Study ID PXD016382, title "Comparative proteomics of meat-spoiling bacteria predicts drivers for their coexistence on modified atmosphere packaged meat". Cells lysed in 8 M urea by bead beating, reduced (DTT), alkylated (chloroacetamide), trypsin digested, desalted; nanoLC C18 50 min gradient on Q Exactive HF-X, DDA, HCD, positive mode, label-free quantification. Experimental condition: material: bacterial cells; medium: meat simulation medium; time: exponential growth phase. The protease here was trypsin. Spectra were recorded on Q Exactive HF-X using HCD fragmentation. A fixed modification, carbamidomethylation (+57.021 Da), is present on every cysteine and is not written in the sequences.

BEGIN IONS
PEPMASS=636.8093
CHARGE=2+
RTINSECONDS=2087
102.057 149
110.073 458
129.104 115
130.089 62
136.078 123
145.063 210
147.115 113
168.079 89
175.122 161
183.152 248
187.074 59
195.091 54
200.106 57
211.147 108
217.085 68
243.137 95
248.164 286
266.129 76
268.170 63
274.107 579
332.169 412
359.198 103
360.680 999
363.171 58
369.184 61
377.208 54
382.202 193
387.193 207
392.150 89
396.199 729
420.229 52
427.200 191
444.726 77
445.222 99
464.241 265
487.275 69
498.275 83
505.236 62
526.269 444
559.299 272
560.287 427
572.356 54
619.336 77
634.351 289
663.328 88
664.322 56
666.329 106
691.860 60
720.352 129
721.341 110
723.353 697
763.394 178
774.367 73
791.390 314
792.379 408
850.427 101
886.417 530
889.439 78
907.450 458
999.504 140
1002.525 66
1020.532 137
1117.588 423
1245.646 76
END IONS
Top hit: SGELYYGEQAR (prob. 99%)
PTMs: none | Formula: C55H81N15O20 | Calculated monoisotopic mass: 1271.5782 Da | Precursor mass error: +20.3 ppm | Share of listed intensity explained: 27% | Cleavages seen: 6 of 10
Fragment ions:
ion	m/z
y6	723.353
b3	274.107
y7	886.417
y5	560.287
b2	145.063
b4	387.193
y1	175.122
immonium E	102.057
y8	999.504
immonium Y	136.078
a4	359.198
b4-H2O	369.184